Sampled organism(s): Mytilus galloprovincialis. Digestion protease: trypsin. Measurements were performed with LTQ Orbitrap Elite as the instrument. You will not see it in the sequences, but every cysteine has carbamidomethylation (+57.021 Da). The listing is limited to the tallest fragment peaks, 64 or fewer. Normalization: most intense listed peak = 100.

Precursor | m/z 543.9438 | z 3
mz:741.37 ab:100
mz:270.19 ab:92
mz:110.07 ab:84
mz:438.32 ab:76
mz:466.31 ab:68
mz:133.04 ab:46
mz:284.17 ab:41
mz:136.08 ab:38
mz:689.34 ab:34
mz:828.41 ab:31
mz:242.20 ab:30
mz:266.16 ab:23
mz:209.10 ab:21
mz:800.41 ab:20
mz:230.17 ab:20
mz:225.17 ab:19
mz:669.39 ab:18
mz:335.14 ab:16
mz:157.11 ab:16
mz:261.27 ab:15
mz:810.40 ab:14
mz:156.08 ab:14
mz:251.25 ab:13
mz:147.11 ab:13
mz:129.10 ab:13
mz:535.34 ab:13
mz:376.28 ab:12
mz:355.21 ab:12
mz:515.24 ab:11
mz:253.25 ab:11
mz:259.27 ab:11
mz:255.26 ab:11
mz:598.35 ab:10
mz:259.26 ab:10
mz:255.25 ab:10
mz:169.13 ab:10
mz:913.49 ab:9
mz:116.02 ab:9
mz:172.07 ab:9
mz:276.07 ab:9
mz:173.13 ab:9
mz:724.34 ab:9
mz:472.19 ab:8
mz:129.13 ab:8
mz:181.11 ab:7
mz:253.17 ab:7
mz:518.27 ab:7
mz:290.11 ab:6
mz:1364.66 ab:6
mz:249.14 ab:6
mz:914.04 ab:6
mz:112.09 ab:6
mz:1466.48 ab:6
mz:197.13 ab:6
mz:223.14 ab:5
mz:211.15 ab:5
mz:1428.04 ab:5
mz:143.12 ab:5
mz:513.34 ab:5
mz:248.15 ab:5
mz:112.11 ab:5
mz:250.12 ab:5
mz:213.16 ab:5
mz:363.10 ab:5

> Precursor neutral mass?
Applying (m/z − 1.00728) × 3 yields 1628.810 Da.

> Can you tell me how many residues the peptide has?
Residues: 14.

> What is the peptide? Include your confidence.
  RIPVCDSIGNYAHK	99%

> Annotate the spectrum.
| m/z | ion |
|---|---|
| 741.37 | b6 |
| 270.19 | b2 |
| 110.07 | immonium H |
| 438.32 | a4 |
| 466.31 | b4 |
| 133.04 | immonium C(cam) |
| 284.17 | y2 |
| 136.08 | immonium Y |
| 689.34 | y6 |
| 828.41 | b7 |
| 242.20 | a2 |
| 266.16 | y2-H2O |
| 209.10 | int(AH) |
| 800.41 | a7 |
| 335.14 | int(GNY) |
| 810.40 | b7-H2O |
| 147.11 | y1 |
| 129.10 | y1-H2O |
| 355.21 | y3 |
| 169.13 | int(PV-CO) |
| 172.07 | int(GN) |
| 276.07 | int(CD) |
| 724.34 | b6-NH3 |
| 472.19 | int(PVCD) |
| 181.11 | int(AH-CO) |
| 253.17 | b2-NH3 |
| 518.27 | y4 |
| 112.09 | immonium R-NH3 |
| 197.13 | int(PV) |
| 211.15 | int(IP) |
| 363.10 | int(CDS) |

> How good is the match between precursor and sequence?
Since the calculated m/z is 543.9437, the error works out to +0.2 ppm.